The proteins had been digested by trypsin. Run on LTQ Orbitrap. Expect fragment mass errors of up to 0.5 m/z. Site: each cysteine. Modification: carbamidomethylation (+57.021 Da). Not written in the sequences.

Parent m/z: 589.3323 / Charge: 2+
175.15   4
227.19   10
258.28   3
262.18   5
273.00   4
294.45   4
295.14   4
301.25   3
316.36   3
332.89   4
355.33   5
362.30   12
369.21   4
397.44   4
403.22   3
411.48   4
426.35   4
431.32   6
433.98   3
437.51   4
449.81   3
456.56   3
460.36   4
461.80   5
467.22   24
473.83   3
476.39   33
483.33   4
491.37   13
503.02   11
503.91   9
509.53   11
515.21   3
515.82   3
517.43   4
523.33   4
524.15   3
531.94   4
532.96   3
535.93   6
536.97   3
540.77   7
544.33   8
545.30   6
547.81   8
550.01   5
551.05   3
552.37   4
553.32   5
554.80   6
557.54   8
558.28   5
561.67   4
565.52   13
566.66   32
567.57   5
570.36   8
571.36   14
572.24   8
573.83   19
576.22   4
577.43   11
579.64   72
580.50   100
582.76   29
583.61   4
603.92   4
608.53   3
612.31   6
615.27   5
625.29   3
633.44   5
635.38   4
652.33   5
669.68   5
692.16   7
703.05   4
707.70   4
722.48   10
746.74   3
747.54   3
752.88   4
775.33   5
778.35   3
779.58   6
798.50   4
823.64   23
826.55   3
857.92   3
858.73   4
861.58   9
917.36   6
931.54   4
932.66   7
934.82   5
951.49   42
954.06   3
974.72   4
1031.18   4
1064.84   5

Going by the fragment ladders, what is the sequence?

The neutral mass calculated from the precursor m/z 589.3323 and charge 2+ is 1176.650 Da.

The y-ion series, read from the C-terminus, with a start of 19.018 (water plus a proton):
y(n) 362.30: +343.28 = an unresolved gap
y(n) 509.53: +147.23 = F
y(n) 722.48: +212.95 = a mass that would fit G + R, or N + V
y(n) 823.64: +101.16 = T
y(n) 951.49: +127.85 = K/Q
Delta mass, final y ion to intact peptide (MH+): 226.17 = a mass that would fit E + P, or L/I + L/I

Series: b; read from: N-terminus; start: a proton (1.007):
b2 227.19: +226.18 = a mass that would fit E + P, or L/I + L/I
b3 355.33: +128.14 = K/Q
b5 570.36: +215.03 = a mass that would fit K/Q + S, or N + T
b(n) 974.72: +404.36 = an unresolved gap
Taking water and the last b ion from MH+ leaves 184.93 = a mass that would fit A + N, or G + K/Q

Between the cleavages of b 570.36 and y 722.48, by the precursor mass: 114.18 = N
Between the cleavages of b 570.36 and y 509.53, by the precursor mass: 98.77 = V
Between the cleavages of b 974.72 and y 362.30, by the precursor mass: 158.36 = a mass that would fit A + S, or G + T

Partial sequence: [226.18](K/Q)TNVF[158.36][184.93].

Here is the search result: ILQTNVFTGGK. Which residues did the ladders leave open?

226.18 Da is IL, whose residues add up to 226.168.
158.36 Da is TG, whose residues add up to 158.069.
184.93 Da is GK, whose residues add up to 185.116.
The whole peptide comes to 1176.650 Da, against 1176.650 measured.

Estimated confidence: 99%
Peak assignments:
| m/z | ion |
|---|---|
| 580.50 | p-H2O(2+) |
| 951.49 | y9 |
| 476.39 | y9(2+) |
| 823.64 | y8 |
| 491.37 | y5-H2O |
| 362.30 | y4 |
| 509.53 | y5 |
| 227.19 | b2 |
| 722.48 | y7 |
| 570.36 | b5 |
| 355.33 | b3 |
| 552.37 | b5-H2O |
| 974.72 | b9 |
| 798.50 | b7-H2O |